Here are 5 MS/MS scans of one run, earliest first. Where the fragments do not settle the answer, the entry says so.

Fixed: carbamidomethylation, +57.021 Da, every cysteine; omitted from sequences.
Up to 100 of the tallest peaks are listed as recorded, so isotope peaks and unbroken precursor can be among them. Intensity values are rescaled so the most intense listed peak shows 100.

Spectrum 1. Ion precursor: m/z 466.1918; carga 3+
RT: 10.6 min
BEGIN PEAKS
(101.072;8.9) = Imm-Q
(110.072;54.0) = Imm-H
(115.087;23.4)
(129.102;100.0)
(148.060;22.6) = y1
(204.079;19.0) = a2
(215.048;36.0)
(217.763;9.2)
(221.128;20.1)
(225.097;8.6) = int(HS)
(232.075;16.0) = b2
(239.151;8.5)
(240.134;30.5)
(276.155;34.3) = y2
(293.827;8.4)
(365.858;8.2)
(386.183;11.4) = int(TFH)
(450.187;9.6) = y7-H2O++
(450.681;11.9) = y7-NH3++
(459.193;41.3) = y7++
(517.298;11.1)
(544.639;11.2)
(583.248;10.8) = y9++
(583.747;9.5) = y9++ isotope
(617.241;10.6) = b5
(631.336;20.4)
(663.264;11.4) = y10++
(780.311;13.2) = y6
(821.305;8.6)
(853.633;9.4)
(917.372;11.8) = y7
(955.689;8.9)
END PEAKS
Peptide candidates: {"ACTFHSCQQ[Deamidated]KE": "50%", "ACTFHSCQ[Deamidated]QKE": "45%"}
The doubt is over which residue is modified.

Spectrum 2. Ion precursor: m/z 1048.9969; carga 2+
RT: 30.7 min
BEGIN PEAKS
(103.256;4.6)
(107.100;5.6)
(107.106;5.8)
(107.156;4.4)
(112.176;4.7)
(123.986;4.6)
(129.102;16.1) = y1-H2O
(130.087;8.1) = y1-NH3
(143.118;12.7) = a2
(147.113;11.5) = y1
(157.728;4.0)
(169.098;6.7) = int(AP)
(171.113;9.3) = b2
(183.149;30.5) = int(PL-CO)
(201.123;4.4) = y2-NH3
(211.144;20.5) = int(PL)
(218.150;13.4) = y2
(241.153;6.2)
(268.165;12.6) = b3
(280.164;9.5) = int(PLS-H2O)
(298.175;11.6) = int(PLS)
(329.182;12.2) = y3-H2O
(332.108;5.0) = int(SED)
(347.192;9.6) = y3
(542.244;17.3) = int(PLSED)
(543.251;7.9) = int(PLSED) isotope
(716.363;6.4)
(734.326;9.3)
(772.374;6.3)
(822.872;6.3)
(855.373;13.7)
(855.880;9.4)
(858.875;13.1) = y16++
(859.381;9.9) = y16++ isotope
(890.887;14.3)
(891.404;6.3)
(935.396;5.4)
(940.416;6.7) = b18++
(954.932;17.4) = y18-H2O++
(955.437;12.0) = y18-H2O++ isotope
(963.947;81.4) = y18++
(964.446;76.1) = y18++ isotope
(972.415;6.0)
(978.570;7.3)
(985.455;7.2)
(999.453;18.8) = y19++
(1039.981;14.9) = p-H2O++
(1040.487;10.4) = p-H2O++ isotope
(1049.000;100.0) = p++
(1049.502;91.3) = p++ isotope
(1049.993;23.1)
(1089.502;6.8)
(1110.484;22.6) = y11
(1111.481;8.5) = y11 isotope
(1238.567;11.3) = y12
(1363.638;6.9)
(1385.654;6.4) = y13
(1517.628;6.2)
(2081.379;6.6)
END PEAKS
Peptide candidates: {"VAPLSEDFKGQMGPAAEEAK, carrying a sodium ion in place of a proton (+21.982 Da) at an undetermined site": "90%"}

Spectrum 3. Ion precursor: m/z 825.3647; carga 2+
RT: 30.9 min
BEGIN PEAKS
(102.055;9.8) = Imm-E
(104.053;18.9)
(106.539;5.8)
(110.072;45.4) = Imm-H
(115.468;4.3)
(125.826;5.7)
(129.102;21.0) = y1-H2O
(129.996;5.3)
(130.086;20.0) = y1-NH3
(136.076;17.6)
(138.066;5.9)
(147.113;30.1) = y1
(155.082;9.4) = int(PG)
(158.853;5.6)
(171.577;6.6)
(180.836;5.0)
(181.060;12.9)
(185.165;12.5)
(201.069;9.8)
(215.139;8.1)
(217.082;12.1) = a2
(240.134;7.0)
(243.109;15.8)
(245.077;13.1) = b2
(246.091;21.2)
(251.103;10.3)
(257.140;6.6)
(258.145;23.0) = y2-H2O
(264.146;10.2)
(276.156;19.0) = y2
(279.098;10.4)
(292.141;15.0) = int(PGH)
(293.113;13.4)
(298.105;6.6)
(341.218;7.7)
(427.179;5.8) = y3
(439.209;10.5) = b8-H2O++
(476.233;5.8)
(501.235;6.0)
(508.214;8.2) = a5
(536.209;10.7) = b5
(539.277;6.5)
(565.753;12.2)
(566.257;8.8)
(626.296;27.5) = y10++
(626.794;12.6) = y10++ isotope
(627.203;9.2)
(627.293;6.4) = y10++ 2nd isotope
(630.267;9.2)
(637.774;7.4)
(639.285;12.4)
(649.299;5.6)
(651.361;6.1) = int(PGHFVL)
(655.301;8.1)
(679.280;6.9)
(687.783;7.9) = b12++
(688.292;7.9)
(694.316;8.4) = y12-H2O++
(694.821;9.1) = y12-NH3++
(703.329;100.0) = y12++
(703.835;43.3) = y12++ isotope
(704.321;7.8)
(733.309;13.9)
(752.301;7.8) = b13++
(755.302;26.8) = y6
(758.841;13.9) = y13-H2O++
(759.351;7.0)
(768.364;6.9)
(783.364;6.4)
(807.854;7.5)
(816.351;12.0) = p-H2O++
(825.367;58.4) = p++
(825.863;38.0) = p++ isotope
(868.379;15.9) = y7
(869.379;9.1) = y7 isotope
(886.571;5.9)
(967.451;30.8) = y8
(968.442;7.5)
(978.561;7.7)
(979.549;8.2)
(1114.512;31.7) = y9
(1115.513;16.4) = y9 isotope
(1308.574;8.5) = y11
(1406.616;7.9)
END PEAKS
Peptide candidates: {"DEPGHFVLPCAEEK with a sodium ion in place of a proton (+21.982 Da) (unlocalised)": "90%"}

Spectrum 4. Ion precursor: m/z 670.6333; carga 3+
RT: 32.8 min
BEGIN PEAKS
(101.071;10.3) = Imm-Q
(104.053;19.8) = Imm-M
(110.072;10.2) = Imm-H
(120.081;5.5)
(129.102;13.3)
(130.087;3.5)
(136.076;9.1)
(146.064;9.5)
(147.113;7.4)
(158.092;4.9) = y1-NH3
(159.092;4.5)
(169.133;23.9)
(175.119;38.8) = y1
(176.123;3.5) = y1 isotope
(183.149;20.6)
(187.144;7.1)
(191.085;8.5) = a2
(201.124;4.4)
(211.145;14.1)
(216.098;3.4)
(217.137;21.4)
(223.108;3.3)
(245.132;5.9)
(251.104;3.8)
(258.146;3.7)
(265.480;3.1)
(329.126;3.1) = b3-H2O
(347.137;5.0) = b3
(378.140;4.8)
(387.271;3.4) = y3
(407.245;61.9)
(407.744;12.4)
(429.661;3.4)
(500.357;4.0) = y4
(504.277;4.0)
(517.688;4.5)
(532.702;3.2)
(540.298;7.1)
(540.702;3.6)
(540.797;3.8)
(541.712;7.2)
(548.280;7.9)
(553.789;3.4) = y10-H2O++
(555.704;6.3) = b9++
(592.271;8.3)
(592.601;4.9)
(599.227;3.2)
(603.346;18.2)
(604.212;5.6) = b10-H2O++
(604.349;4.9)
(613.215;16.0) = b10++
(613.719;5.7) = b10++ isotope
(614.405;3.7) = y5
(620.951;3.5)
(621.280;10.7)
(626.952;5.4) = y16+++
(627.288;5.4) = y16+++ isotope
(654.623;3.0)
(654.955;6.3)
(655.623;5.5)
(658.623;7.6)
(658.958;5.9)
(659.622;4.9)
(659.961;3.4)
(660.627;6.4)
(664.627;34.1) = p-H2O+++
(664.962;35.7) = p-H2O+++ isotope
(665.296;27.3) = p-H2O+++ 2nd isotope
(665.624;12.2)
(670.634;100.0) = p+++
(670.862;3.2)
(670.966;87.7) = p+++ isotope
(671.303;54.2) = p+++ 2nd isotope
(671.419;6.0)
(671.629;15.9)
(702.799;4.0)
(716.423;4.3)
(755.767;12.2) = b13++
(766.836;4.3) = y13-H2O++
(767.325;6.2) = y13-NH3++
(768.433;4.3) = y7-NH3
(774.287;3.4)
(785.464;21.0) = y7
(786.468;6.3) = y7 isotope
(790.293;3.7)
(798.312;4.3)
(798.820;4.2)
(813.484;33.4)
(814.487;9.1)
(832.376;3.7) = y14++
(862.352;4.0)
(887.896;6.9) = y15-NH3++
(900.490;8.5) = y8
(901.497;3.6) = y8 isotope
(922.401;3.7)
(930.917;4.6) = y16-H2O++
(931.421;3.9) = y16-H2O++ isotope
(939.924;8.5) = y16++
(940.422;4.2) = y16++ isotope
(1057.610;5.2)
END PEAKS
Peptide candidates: {"MSQLEQMSHDNGNLVLR with a calcium ion in place of two protons (+37.947 Da); the site is not settled": "90%"}

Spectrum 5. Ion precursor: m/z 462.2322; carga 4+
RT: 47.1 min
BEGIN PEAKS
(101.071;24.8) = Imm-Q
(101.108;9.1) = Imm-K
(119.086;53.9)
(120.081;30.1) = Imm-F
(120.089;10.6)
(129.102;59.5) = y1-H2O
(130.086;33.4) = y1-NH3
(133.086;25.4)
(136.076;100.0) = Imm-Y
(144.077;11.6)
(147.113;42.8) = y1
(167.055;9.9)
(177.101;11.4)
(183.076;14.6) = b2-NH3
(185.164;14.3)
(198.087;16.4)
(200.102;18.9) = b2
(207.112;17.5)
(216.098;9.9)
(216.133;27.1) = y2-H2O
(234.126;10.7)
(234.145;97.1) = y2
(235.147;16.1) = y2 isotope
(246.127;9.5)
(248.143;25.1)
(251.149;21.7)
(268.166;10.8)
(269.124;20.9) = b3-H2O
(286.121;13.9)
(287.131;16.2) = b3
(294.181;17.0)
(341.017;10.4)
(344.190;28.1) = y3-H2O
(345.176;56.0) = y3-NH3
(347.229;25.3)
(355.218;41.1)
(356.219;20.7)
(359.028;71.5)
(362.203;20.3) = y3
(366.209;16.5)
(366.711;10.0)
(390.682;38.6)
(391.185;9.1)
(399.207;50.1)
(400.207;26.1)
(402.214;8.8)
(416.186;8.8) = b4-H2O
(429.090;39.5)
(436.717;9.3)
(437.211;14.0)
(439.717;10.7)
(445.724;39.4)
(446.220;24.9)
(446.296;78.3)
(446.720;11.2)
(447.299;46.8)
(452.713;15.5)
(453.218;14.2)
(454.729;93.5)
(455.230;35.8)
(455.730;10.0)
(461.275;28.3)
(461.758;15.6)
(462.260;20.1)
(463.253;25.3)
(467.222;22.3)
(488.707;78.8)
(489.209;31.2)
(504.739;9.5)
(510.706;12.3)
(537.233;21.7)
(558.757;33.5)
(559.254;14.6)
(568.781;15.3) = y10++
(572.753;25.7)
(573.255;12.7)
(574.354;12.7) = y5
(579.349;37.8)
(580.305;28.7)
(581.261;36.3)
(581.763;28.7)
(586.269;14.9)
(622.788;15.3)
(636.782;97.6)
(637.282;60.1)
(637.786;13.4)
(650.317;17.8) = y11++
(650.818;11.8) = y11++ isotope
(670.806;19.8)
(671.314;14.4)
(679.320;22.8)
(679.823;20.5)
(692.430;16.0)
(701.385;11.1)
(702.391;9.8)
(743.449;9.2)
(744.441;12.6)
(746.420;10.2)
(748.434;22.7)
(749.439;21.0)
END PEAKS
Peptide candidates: {"AQSFIYIDPAQIVQSK, carrying a calcium ion in place of two protons (+37.947 Da) at an undetermined site": "90%"}

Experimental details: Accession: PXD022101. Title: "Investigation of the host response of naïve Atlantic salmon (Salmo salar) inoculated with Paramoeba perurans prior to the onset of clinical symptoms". The sample derives from Salmo salar. Serum diluted in Tris/SDS buffer, reduced with DTT, FASP clean-up, iodoacetamide alkylation, trypsin digestion, C18 StageTip desalting; 60 min C18 nanoLC gradient, Q Exactive data-dependent top-12 HCD, label-free. The sample was digested using trypsin. The peptide ions were fragmented by HCD; the mass spectrometer was Q Exactive.